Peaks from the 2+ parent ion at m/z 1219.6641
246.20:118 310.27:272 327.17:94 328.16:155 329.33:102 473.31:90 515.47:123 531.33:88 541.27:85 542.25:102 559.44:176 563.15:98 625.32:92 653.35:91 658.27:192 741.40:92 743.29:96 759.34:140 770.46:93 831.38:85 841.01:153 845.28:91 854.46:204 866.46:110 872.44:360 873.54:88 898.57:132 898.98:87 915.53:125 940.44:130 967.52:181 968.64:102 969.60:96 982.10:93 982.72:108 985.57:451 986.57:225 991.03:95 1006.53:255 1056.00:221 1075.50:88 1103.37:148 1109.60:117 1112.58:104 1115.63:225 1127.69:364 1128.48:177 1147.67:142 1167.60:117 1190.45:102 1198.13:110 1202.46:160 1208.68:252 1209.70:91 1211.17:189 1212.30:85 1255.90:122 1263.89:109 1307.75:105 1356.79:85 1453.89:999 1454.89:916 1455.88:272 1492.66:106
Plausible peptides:
- ITIVTDDNIPTKPDNNTAGLVVK (high)
Modified residues: none; Formula: C106H180N28O37; Share of listed intensity explained: 51%; Bond coverage: 11 of 22; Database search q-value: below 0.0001; Measured neutral mass: 2437.314 Da; Order taken from the database: I1-I3, T5-D7, P13-D14, N15-A18, G19-V21, V22-K23
Peak assignments: 246.20 (y2), 310.27 (b3-H2O), 328.16 (b3), 515.47 (y5), 625.32 (b6-H2O), 841.01 (y16^2+), 854.46 (b8-H2O), 872.44 (b8), 873.54 (b8 M+1), 898.57 (y9-NH3 or y17^2+), 915.53 (y9), 967.52 (b9-H2O), 985.57 (b9), 986.57 (b9 M+1), 1006.53 (y19^2+), 1109.60 (y11-H2O), 1127.69 (y11), 1255.90 (y12), 1356.79 (y13), 1453.89 (y14), 1454.89 (y14 M+1)

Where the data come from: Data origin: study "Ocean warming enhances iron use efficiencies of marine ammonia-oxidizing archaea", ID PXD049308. The biological source of the sample is Nitrosopumilus maritimus SCM1. The sample: strain: SCM1; material: whole cells; medium: trace metal clean medium with 1 mM ammonia. The peptides result from digestion with trypsin. Instrument used: Orbitrap Fusion. The fragment scans are low resolution (about ±0.5 m/z).